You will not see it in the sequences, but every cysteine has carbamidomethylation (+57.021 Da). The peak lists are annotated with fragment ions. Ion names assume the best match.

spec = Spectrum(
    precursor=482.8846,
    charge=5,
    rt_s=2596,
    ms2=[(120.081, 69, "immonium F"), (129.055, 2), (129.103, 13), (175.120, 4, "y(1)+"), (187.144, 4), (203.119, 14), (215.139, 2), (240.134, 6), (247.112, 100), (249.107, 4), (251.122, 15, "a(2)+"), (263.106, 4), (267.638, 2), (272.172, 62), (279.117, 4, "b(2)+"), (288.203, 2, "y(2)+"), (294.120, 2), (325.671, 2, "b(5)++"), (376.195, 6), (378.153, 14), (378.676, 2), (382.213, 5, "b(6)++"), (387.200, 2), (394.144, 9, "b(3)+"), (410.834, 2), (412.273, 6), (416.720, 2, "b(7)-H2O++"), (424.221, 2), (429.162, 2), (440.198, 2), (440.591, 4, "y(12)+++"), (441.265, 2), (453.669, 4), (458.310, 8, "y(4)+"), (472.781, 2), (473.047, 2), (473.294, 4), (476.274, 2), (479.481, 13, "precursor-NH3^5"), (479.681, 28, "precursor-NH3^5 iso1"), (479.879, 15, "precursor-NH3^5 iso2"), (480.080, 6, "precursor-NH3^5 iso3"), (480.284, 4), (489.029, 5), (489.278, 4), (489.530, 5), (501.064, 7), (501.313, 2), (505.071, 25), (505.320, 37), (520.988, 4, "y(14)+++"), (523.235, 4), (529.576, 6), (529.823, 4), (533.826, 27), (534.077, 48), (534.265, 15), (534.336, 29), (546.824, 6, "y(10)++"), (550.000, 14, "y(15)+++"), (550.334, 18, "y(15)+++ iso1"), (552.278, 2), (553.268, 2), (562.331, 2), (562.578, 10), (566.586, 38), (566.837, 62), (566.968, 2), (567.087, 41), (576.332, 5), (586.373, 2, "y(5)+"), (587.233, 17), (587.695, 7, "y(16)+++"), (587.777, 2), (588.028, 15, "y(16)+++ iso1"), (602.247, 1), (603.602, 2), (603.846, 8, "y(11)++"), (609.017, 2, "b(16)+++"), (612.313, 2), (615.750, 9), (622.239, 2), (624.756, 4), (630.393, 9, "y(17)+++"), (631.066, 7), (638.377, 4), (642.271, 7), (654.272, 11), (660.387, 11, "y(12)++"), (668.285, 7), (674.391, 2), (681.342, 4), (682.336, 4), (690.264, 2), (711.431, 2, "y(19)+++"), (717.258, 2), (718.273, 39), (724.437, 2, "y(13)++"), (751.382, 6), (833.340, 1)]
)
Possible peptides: {"FMDKKLSLKLNGGRHVQGILR": 0.99}
PTMs: none; Elemental formula: C107H184N34O27S; Precursor mass error: +3.1 ppm; Share of listed intensity explained: 26%; Protein's organism: Homo sapiens

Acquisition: The material is from Homo sapiens. The peptides come from proteins digested with trypsin. Fragmentation used: HCD.